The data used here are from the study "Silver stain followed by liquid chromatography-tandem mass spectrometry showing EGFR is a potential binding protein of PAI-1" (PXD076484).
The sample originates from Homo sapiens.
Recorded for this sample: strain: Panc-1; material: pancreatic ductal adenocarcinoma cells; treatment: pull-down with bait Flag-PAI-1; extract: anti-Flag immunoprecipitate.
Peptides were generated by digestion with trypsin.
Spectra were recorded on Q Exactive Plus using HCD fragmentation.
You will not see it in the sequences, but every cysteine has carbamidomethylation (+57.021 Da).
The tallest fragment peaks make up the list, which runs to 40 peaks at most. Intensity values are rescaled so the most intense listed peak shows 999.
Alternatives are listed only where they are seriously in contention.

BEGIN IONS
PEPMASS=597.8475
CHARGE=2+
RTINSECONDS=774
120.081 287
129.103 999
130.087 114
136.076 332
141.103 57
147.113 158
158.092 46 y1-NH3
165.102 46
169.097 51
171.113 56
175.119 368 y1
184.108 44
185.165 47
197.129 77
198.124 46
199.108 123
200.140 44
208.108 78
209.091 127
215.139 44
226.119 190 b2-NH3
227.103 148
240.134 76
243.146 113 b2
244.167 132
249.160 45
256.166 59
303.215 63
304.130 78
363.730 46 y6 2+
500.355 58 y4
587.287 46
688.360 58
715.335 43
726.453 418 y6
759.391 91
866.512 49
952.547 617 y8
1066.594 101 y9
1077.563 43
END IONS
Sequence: KNPEPELLVR
Estimated confidence: firm
Chemical formula: C53H91N15O16
Monoisotopic mass: 1193.6768 Da
Precursor error: +3.0 ppm
Cleavages seen: 5 of 9
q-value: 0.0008
From protein: Neutral alpha-glucosidase AB (GANAB, Q14697)
Protein positions: 653-662
Species: Homo sapiens
Order not shown by the fragments: P3-E4, P5-E6, L7-V9